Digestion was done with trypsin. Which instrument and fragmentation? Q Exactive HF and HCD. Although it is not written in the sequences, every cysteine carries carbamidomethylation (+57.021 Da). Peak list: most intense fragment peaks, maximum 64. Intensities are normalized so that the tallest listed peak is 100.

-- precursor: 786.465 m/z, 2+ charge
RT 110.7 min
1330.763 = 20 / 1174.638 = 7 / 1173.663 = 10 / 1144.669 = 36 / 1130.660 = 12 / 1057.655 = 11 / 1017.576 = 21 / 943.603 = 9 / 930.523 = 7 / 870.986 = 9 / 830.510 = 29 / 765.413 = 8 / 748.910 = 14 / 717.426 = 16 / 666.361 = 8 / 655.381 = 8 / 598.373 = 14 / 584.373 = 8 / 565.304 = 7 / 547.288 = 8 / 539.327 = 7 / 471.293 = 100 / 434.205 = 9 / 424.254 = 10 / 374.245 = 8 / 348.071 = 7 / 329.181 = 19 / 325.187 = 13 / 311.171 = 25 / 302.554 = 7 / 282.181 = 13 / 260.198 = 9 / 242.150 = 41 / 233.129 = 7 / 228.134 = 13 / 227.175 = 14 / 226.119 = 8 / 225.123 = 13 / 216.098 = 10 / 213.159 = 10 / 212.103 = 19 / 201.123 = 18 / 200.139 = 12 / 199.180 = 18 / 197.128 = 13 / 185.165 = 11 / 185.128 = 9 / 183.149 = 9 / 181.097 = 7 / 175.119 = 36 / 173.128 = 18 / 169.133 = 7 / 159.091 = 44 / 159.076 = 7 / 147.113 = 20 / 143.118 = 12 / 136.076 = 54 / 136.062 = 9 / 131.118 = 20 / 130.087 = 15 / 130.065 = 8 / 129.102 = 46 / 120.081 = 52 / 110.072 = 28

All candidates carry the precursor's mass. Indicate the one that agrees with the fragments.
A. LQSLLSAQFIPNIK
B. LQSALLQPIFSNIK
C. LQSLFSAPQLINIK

A fits best.

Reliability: 99%
Peaks accounted for: 120.081 is immonium F | 129.102 is y1-H2O | 130.087 is y1-NH3 | 147.113 is y1 | 225.123 is b2-NH3 | 242.150 is b2 | 260.198 is y2 | 311.171 is b3-H2O | 325.187 is IPN internal | 329.181 is b3 | 374.245 is y3 | 424.254 is b4-H2O | 434.205 is SAQF internal | 471.293 is y4 | 584.373 is y5 | 930.523 is y8 | 1017.576 is y9 | 1130.660 is y10 | 1330.763 is y12